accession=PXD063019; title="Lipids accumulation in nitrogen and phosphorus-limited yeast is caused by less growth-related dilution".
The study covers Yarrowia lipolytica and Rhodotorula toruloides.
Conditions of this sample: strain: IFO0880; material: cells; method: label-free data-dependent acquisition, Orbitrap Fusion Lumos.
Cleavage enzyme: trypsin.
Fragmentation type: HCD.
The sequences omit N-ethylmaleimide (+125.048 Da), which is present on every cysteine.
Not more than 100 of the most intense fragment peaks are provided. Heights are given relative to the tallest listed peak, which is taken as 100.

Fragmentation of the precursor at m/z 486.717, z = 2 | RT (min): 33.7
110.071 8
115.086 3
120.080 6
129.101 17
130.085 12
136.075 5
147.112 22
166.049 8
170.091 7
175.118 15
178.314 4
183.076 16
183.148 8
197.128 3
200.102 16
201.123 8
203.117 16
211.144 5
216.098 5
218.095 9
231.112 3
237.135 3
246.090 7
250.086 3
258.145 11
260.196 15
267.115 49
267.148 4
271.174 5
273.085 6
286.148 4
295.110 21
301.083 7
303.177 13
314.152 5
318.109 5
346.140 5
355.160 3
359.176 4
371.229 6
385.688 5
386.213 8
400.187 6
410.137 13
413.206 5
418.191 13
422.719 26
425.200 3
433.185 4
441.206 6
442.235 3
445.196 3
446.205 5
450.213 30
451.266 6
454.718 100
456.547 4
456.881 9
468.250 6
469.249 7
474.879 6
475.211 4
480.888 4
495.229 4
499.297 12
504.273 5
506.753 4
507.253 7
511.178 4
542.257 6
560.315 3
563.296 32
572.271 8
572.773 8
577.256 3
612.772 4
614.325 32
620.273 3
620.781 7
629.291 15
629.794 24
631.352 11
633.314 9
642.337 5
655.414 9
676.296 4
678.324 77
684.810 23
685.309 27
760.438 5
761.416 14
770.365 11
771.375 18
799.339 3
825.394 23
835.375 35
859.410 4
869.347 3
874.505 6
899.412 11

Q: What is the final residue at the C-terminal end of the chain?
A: Arginine, i.e. R.

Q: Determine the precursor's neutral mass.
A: Applying (m/z − 1.00728) × 2 yields 971.419 Da.

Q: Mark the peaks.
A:
| m/z | ion |
|---|---|
| 175.118 | y1 |
| 303.177 | y2 |
| 450.213 | y3 |
| 563.296 | y4 |
| 678.324 | y5 |
| 825.394 | y6 |
| 295.110 | b2 |
| 410.137 | b3 |
| 286.148 | y2-NH3 |
| 386.213 | y3-CH4SO |
| 433.185 | y3-NH3 |
| 499.297 | y4-CH4SO |
| 614.325 | y5-CH4SO |
| 231.112 | b2-CH4SO |
| 346.140 | b3-CH4SO |
| 267.115 | a2 |
| 454.718 | precursor-CH4SO²⁺ |
| 120.080 | F immonium |

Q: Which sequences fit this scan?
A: M[Oxidation]FDIM[Oxidation]QR (near certain, 99%)